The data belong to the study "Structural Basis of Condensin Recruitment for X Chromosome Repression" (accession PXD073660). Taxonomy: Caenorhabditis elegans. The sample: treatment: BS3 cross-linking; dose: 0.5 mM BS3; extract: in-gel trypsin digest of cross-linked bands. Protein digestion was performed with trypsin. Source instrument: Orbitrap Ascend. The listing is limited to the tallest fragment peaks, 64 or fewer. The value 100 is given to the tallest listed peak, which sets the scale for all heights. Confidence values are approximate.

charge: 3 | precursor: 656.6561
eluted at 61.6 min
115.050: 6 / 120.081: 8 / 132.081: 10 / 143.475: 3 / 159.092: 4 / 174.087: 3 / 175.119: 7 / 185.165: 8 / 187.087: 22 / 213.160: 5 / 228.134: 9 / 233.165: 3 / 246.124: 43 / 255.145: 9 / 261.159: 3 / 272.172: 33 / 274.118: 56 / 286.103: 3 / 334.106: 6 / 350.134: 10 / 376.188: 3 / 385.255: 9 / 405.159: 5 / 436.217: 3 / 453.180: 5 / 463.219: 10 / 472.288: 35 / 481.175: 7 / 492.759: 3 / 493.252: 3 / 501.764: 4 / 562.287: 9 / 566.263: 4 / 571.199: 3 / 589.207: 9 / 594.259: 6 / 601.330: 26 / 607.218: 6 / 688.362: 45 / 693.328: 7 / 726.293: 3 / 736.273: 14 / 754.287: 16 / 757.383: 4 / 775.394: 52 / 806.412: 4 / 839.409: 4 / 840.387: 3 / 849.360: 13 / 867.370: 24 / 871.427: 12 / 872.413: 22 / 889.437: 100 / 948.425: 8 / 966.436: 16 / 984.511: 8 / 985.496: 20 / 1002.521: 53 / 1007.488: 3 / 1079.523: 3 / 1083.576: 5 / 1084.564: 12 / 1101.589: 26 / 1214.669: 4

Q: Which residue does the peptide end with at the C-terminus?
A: R, arginine.

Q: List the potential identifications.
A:
  SWMSDFIVLNSSESLPR - confident, 99%

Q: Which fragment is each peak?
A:
m/z 120.08: imm(F)
m/z 159.09: imm(W)
m/z 175.12: y1
m/z 185.17: internal IV-CO
m/z 213.16: internal IV
m/z 228.13: y4-NH3(2+)
m/z 233.17: internal FI-CO
m/z 246.12: a2
m/z 255.15: y2-NH3
m/z 261.16: internal FI
m/z 272.17: y2
m/z 274.12: b2
m/z 334.11: internal MSD
m/z 350.13: internal SDF
m/z 376.19: internal DFI
m/z 385.26: y3
m/z 405.16: b3
m/z 436.22: y8-H2O(2+)
m/z 463.22: internal SDFI
m/z 472.29: y4
m/z 481.18: internal MSDF
m/z 492.76: y9-H2O(2+)
m/z 493.25: y9-NH3(2+)
m/z 501.76: y9(2+)
m/z 589.21: b5-H2O
m/z 601.33: y5
m/z 607.22: b5
m/z 688.36: y6
m/z 726.29: a6
m/z 736.27: b6-H2O
m/z 754.29: b6
m/z 757.38: y7-H2O
m/z 775.39: y7
m/z 839.41: y15-NH3(2+)
m/z 849.36: b7-H2O
m/z 867.37: b7
m/z 871.43: y8-H2O
m/z 872.41: y8-NH3
m/z 889.44: y8
m/z 948.43: b8-H2O
m/z 966.44: b8
m/z 984.51: y9-H2O
m/z 985.50: y9-NH3
m/z 1002.52: y9
m/z 1079.52: b9
m/z 1083.58: y10-H2O
m/z 1084.56: y10-NH3
m/z 1101.59: y10
m/z 1214.67: y11

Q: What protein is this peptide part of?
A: Condensin complex subunit dpy-26 (dpy-26, G5EGE9), residues 1175 to 1191.

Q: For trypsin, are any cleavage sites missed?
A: Missed sites: 0.

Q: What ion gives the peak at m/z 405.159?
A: What appears at m/z 405.159 is b3, namely the first 3 residues (SWM), charge 1+.

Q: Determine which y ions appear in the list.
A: y1, y2, y3, y4, y5, y6, y7, y8, y9, y10 and y11.